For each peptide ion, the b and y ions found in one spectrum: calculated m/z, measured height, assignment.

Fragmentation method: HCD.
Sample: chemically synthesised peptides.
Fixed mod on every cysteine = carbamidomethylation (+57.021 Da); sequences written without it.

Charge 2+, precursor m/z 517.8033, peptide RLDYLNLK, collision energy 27
147.113 48 y1
260.197 30 y2
270.192 2 b2
331.187 8 b5(2+)
374.240 13 y3
385.219 35 b3
388.208 8 b6(2+)
444.751 4 b7(2+)
487.324 2 y4
548.283 26 b4
650.387 24 y5
661.367 40 b5
765.414 3 y6
775.410 100 b6
878.498 4 y7
888.494 64 b7

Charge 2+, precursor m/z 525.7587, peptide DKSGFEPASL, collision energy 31
132.102 51 y1
219.134 100 y2
244.129 13 b2
268.129 1 b5(2+)
290.171 4 y3
331.161 5 b3
332.650 3 b6(2+)
381.177 19 b7(2+)
387.224 53 y4
388.183 3 b4
416.695 4 b8(2+)
460.211 7 b9(2+)
516.266 4 y5
535.251 11 b5
664.294 63 b6
761.346 3 b7
807.388 2 y8
832.384 55 b8
919.416 29 b9

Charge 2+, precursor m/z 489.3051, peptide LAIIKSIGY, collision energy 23
182.081 10 y1
185.128 64 b2
239.103 14 y2
298.213 21 b3
397.245 48 y7(2+)
411.297 5 b4
432.763 2 y8(2+)
439.219 2 y4
567.314 32 y5
626.424 3 b6
680.398 65 y6
739.508 5 b7
793.482 100 y7
796.529 9 b8
864.519 30 y8

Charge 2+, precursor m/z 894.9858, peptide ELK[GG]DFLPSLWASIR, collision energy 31
175.119 3 y1
288.203 2 y2
375.235 3 y3
446.272 5 y4
485.272 16 b3
600.299 4 b4
632.352 8 y5
745.436 3 y6
747.367 2 b5
773.922 8 y12(2+)
832.468 5 y7
860.451 8 b6
929.520 100 y8
1042.604 21 y9
1189.673 15 y10
1304.700 23 y11
1546.838 2 y12

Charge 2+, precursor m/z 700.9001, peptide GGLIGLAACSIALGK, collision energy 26
147.113 3 y1
204.134 25 y2
228.134 49 b3
317.218 11 y3
341.218 19 b4
388.255 16 y4
398.240 24 b5
501.340 3 y5
502.284 3 y10(2+)
511.324 18 b6
530.795 2 y11(2+)
582.361 15 b7
587.337 19 y12(2+)
588.372 8 y6
643.879 1 y13(2+)
653.398 7 b8
748.402 23 y7
813.429 2 b9
819.439 57 y8
890.476 82 y9
900.461 2 b10
1003.560 21 y10
1013.545 2 b11
1060.582 100 y11
1084.582 4 b12
1173.666 7 y12
1197.666 3 b13